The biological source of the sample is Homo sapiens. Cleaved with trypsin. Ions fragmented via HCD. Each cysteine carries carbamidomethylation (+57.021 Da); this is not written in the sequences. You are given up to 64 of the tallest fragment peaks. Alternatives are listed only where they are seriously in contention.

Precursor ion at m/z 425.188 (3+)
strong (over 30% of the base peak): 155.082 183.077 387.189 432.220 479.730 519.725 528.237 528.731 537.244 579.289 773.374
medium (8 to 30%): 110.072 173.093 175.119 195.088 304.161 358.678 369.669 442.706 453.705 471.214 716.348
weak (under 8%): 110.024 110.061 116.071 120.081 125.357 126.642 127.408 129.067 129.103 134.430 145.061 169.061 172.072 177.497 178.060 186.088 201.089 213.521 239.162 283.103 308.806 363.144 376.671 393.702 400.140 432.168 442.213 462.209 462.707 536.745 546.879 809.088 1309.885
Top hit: EAN(+0.98)GQGHFQER (99%)
Modifications: deamidation on N3
Theoretical neutral mass: 1272.5483 Da
Share of listed intensity explained: 69%
Bond coverage: 8 of 10
Measured neutral mass: 1272.542 Da
Peak assignments:
110.072	imm. H
120.081	imm. F
173.093	a2
175.119	y1
183.077	b2-H2O
186.088	int GQ
195.088	int GH
201.089	b2
304.161	y2
358.678	y5^2
387.189	y6^2
432.220	y3
442.213	y7-H2O^2
442.706	y7-NH3^2
471.214	y8-NH3^2
479.730	y8^2
528.237	y9-H2O^2
528.731	y9-NH3^2
537.244	y9^2
579.289	y4
716.348	y5
773.374	y6